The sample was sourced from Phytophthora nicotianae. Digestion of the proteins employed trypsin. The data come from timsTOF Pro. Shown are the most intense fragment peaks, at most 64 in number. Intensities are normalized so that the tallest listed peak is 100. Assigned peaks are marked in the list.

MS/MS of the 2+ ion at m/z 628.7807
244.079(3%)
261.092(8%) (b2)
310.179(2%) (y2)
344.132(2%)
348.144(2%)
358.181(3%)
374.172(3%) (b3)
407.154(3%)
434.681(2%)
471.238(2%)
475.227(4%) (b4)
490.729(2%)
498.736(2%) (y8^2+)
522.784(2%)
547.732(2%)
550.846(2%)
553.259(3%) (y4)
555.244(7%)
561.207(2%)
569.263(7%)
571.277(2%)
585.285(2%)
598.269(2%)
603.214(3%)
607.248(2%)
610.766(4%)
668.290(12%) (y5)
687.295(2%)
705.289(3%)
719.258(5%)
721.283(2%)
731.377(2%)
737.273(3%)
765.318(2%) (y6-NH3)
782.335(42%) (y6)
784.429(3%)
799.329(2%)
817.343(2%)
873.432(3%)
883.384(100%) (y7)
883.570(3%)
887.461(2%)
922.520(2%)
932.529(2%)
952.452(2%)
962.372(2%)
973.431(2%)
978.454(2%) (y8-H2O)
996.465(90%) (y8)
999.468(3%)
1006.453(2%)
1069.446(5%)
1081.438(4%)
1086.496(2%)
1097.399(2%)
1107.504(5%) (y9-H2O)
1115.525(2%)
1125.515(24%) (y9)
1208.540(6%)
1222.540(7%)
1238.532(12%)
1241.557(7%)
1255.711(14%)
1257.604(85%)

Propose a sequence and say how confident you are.
MEITNDNEYK, 99%

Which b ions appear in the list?
b2, b3 and b4.

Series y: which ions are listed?
y2, y4, y5, y6, y7, y8 and y9.

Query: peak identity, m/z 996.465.
The ion y8 accounts for m/z 996.465: the last 8 residues (ITNDNEYK), charge 1+.

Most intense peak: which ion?
At m/z 883.384: y7, corresponding to the last 7 residues (TNDNEYK), charge 1+.